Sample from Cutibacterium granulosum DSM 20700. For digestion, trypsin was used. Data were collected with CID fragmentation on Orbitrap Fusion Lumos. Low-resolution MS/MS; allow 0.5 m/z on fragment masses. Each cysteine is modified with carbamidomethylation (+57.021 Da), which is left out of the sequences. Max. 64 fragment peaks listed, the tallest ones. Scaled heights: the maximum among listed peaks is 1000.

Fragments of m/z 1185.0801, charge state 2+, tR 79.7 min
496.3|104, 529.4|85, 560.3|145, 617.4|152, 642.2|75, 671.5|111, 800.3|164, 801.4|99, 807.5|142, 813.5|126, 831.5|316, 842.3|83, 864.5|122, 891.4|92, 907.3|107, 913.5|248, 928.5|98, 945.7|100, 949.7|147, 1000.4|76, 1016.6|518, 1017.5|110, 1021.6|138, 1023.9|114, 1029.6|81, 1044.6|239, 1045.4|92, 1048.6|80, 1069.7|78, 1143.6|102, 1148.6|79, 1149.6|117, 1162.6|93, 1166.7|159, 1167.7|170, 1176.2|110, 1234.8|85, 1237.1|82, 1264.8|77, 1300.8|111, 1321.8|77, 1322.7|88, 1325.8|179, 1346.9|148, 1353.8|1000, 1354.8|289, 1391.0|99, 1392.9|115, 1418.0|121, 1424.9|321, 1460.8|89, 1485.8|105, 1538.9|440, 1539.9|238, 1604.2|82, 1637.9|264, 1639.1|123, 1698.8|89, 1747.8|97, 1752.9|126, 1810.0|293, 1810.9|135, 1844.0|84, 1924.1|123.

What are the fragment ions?
y5: 671.5
y6 +E: 800.3
y7 +I: 913.5
y8 +M: 1044.6
y9 +V: 1143.6
y11 +PL: 1353.8
y12 +A: 1424.9
y13 +N: 1538.9
y14 +V: 1637.9
y15 +D: 1752.9
y16 +G: 1810.0
b5: 560.3
b6 +G: 617.4
b8 +DV: 831.5
b9 +N: 945.7
b10 +A: 1016.6
b13 +PLV: 1325.8
b16 +MIE: 1698.8
b8-H2O: 813.5
b9-NH3: 928.5
b17-H2O: 1844.0
parent-H2O++: 1176.2
y6 isotope: 801.4
b10 isotope: 1017.5
y11 isotope: 1354.8
y13 isotope: 1539.9
y14 isotope: 1639.1
y16 isotope: 1810.9

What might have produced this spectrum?
DPYALGDVNAPLVMIEYADFR [99%]